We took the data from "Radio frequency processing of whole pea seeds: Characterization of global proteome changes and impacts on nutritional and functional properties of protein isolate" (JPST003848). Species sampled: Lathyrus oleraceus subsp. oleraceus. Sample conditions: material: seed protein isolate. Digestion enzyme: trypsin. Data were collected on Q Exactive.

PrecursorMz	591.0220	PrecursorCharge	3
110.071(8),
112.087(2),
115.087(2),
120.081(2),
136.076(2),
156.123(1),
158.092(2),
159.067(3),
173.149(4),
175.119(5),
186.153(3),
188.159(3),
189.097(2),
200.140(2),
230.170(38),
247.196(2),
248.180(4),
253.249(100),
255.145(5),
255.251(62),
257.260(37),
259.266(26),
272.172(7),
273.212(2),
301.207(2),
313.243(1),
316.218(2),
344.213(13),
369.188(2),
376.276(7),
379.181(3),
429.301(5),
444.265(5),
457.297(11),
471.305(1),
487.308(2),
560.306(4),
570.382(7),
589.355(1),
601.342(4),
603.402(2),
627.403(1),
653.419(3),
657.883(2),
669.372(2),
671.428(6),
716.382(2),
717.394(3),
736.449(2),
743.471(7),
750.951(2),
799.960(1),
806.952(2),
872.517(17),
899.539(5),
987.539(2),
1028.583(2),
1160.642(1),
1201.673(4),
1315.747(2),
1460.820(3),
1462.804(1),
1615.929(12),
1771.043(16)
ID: (+229.16)-NLLTLDEK(+229.16)NPR
Probability correct: 99%
Chemical formula: C72[13C]8H137N19[15N]2O23
Error: +2.1 ppm
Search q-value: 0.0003
Fragment assignments:
110.071(8) = ?,
112.087(2) = R-NH3 immonium,
115.087(2) = ?,
120.081(2) = ?,
136.076(2) = ?,
156.123(1) = ?,
158.092(2) = y1-NH3,
159.067(3) = ?,
173.149(4) = ?,
175.119(5) = y1,
186.153(3) = ?,
188.159(3) = ?,
189.097(2) = ?,
200.140(2) = ?,
230.170(38) = cleaved tag,
247.196(2) = ?,
248.180(4) = ?,
253.249(100) = ?,
255.145(5) = y2-NH3,
255.251(62) = ?,
257.260(37) = ?,
259.266(26) = ?,
272.172(7) = y2,
273.212(2) = ?,
301.207(2) = ?,
313.243(1) = ?,
316.218(2) = a1,
344.213(13) = b1,
369.188(2) = y3-NH3,
376.276(7) = ?,
379.181(3) = ?,
429.301(5) = a2,
444.265(5) = ?,
457.297(11) = b2,
471.305(1) = ?,
487.308(2) = ?,
560.306(4) = ?,
570.382(7) = b3,
589.355(1) = ?,
601.342(4) = y8 2+,
603.402(2) = ?,
627.403(1) = ?,
653.419(3) = b4-H2O,
657.883(2) = y9 2+,
669.372(2) = ?,
671.428(6) = b4,
716.382(2) = internal DEK(+229.16)N,
717.394(3) = ?,
736.449(2) = ?,
743.471(7) = y4,
750.951(2) = ?,
799.960(1) = ?,
806.952(2) = ?,
872.517(17) = y5,
899.539(5) = b6,
987.539(2) = y6,
1028.583(2) = b7,
1160.642(1) = ?,
1201.673(4) = y8,
1315.747(2) = ?,
1460.820(3) = ?,
1462.804(1) = ?,
1615.929(12) = ?,
1771.043(16) = p